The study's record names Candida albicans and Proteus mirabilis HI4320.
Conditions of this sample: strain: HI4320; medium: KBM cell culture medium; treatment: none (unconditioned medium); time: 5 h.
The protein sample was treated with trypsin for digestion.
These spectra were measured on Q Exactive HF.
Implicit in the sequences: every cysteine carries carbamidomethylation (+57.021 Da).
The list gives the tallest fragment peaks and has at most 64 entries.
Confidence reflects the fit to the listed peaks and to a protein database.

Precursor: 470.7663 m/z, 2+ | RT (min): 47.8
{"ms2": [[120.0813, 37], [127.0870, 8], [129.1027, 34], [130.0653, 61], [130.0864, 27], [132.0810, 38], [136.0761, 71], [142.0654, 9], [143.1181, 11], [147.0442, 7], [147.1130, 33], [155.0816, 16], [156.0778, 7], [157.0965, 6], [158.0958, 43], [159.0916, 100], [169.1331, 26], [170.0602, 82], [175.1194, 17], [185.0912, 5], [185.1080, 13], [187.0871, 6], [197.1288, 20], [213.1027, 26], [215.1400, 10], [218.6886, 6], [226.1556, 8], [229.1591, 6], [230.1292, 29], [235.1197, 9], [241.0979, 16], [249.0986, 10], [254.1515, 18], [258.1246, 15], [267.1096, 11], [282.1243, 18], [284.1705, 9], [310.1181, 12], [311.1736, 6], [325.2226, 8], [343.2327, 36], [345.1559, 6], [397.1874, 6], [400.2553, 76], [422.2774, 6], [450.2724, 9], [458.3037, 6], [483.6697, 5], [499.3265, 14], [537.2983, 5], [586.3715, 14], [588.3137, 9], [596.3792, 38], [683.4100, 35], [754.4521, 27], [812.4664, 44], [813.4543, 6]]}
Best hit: WASPVGPVK
Est. probability: 0.99
Other contenders: none close
Molecular formula: C45H69N11O11 | Theoretical neutral mass: 939.5178 Da | Bond coverage: 7 of 8 | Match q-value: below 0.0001 | Taxon: Proteus mirabilis | Order not shown by the fragments: P7-V8
Interpreted peaks: 129.1027 = y1-H2O | 130.0864 = y1-NH3 | 147.1130 = y1 | 159.0916 = imm(W) | 229.1591 = y2-NH3 | 230.1292 = a2 | 254.1515 = int PVG | 258.1246 = b2 | 325.2226 = y3-H2O | 343.2327 = y3 | 345.1559 = b3 | 400.2553 = y4 | 450.2724 = int PVGPV | 499.3265 = y5 | 596.3792 = y6 | 683.4100 = y7 | 754.4521 = y8